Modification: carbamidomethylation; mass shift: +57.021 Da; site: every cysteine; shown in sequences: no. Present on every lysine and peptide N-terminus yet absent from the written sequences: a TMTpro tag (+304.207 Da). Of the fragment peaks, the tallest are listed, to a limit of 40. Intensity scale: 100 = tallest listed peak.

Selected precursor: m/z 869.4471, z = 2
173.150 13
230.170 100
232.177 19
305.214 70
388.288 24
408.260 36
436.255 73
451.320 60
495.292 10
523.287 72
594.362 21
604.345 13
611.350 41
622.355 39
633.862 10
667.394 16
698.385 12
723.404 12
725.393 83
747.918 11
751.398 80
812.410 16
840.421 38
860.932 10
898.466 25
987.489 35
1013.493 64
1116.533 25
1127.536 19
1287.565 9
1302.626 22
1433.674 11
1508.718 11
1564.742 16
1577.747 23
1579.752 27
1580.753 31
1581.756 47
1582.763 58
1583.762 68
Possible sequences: {"MSVEFDNCK": "confident, 99%"}
Elemental formula: C62[13C]14H122N14[15N]4O23S2 | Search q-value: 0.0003
Fragment ions:
y3: 725.393
b4: 751.398
b1: 436.255
b2: 523.287
cleaved tag: 305.214
b6: 1013.493
y1: 451.320
y2: 611.350
b3: 622.355
y4: 840.421
a1: 408.260
y5: 987.489
y6: 1116.533
b5: 898.466
y8: 1302.626
a3: 594.362
b7: 1127.536
b3-H2O: 604.345
a4: 723.404
precursor-NH3 2+: 860.932
a2: 495.292
b8: 1287.565

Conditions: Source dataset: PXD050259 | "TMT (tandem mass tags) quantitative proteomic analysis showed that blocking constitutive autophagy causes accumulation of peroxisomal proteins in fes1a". The material is from Arabidopsis thaliana. Recorded for this sample: material: seedlings; medium: MS solid medium. The enzyme used for digestion was trypsin. Which instrument and fragmentation? Q Exactive HF and HCD.